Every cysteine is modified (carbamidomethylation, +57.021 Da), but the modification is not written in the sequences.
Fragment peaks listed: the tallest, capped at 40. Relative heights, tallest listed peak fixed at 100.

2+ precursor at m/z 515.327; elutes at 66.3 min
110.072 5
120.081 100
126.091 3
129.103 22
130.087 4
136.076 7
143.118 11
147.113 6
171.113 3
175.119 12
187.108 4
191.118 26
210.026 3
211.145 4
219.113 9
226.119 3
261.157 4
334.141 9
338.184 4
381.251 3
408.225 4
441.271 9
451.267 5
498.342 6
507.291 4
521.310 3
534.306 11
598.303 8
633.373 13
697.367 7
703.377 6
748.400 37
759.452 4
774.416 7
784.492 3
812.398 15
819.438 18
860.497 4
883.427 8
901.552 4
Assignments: 147.113 = y1+, 261.157 = y2+, 408.225 = y3+, 521.310 = y4+, 901.552 = y8+, 129.103 = y1-H2O+, 130.087 = y1-NH3+, 381.251 = int GPLI, 120.081 = immonium F
Likeliest peptide: KGPLIIFNK (prob. 0.99)
Modifications: none
Elemental formula: C50H84N12O11
Calculated mass: 1028.6383 Da
Bonds covered: 5 of 8
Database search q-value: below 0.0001
Order not fixed by the main ion series: G2-I5
Apparently also in the isolation window: FADVM(ox)IYR/2 at m/z 515.76, with 175.119 = y1+, 219.113 = b2+, 334.141 = b3+, 338.184 = y2+, 451.267 = y3+, 598.303 = y4+, 697.367 = y5+, 812.398 = y6+

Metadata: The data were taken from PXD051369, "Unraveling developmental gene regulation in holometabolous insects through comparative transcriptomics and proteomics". The sample was taken from Bombyx mori. Digested with trypsin. Fragmentation by HCD; spectra measured on Orbitrap Exploris 480.